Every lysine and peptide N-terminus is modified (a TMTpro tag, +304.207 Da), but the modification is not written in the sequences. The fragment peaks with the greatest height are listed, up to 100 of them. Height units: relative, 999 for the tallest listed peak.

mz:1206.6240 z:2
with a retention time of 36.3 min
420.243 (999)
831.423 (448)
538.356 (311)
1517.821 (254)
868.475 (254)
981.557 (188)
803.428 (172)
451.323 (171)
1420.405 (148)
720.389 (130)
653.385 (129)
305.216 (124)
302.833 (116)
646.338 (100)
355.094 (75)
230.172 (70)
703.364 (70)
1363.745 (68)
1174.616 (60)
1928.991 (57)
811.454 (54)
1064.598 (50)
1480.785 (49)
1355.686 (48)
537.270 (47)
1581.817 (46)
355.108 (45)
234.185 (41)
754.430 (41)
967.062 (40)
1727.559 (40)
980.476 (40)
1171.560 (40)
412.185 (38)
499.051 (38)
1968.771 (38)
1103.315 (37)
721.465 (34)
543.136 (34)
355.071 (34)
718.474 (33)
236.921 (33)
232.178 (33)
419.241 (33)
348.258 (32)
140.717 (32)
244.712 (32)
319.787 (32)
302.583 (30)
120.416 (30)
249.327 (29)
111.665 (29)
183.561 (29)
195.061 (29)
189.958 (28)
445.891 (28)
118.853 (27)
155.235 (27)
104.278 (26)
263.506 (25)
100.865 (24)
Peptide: DPEGQPGGELM[Oxidation]LGGTDSK [99%]
Elemental formula: C89[13C]14H168N22[15N]4O37S
Monoisotopic mass: 2411.2136 Da
Matched intensity: 68%
Bond coverage: 12 of 17
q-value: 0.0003
Neutral mass: 2411.233 Da
Stretches of unproven order: P2-E3, P6-E9, L10-M11
Matched peaks: 305.216 is cleaved tag; 412.185 is int PEGQ; 420.243 is b1; 451.323 is y1; 538.356 is y2; 646.338 is b3; 653.385 is y3; 703.364 is b4; 754.430 is y4; 803.428 is a5; 811.454 is y5; 831.423 is b5; 868.475 is y6; 981.557 is y7; 1064.598 is y8-64; 1171.560 is b9; 1174.616 is p-64^2; 1363.745 is y11-64; 1517.821 is y13-64; 1581.817 is y13; 1928.991 is y17-64

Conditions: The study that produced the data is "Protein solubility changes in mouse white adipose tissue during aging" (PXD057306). Material from Mus musculus was analysed. The study examines how protein solubility (the insoluble proteome) changes in mouse white adipose tissue with aging. Soluble and insoluble tissue fractions were labeled with 18-plex TMT, pooled into one mix, and analyzed as a series of basic pH reverse phase fractions. Conditions of this sample: run type: fraction series; material: white adipose tissue; fraction: basic pH reverse phase fraction 19. Protein digestion was performed with trypsin. Fragmentation was carried out by HCD, with Q Exactive HF as the instrument.